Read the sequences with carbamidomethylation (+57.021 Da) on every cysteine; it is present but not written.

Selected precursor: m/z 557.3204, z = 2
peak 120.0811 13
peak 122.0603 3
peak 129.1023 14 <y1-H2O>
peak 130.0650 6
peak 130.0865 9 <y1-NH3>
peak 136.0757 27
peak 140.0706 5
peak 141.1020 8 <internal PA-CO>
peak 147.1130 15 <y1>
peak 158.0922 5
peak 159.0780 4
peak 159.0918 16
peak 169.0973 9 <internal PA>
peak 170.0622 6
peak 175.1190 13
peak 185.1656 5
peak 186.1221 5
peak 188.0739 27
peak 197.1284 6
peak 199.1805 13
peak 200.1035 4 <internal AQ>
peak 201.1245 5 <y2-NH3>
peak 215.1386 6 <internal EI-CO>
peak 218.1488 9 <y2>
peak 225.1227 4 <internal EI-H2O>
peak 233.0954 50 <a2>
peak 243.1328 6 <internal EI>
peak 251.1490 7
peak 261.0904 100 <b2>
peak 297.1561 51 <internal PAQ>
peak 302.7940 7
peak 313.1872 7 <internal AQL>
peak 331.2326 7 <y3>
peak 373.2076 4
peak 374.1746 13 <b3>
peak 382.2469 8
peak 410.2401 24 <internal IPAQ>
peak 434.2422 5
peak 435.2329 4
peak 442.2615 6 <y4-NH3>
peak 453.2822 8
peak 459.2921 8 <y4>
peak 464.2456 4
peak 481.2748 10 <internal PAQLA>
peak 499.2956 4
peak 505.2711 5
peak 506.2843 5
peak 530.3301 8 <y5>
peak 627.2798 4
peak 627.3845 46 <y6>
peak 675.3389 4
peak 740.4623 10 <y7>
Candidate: MEIIPAQLAK, 0.99
Elemental formula: C50H88N12O14S
Precursor error: -0.1 ppm
Bond coverage: 8 of 9
Protein match: Antitoxin (PMIP33, B1VJ74)
Protein positions: 1-10
Measured neutral mass: 1112.626 Da
Order taken from the database: M1-E2

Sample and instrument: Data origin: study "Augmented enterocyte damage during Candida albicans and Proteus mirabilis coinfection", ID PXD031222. Organisms in this study: Candida albicans and Proteus mirabilis HI4320. Sample details: strain: HI4320; medium: KBM cell culture medium; treatment: none (unconditioned medium); time: 5 h. Proteins were digested with trypsin. Instrument: Q Exactive HF.